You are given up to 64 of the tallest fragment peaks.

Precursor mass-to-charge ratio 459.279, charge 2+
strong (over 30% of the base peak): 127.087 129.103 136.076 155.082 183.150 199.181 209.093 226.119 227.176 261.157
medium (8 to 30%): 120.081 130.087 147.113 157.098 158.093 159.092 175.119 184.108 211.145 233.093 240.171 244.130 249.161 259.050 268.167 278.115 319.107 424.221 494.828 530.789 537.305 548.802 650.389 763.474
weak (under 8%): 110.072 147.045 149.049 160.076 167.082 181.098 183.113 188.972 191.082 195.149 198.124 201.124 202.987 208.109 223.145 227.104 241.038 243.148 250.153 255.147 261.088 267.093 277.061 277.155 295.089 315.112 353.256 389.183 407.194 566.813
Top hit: GPLIIYNK [confident]
Monoisotopic mass: 916.5382 Da
Matched intensity: 66%
Bond coverage: 6 of 7
Order not shown by the fragments: G1-P2
Identified fragments:
127.087 → a_2
129.103 → y_1-H2O
130.087 → y_1-NH3
136.076 → imm. Y
147.113 → y_1
155.082 → b_2
183.150 → PL-CO internal
199.181 → LI-CO internal
211.145 → PL internal
227.176 → LI internal
240.171 → a_3
243.148 → y_2-H2O
244.130 → y_2-NH3
249.161 → IY-CO internal
250.153 → b_3-H2O
261.157 → y_2
268.167 → b_3
277.155 → IY internal
278.115 → YN internal
407.194 → y_3-NH3
424.221 → y_3
537.305 → y_4
650.389 → y_5
763.474 → y_6

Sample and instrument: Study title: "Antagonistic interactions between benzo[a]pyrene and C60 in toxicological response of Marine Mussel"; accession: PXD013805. The origin of the sample is Mytilus galloprovincialis. Sample details: material: digestive gland. Enzyme: trypsin. Measurements were performed with LTQ Orbitrap Velos as the instrument.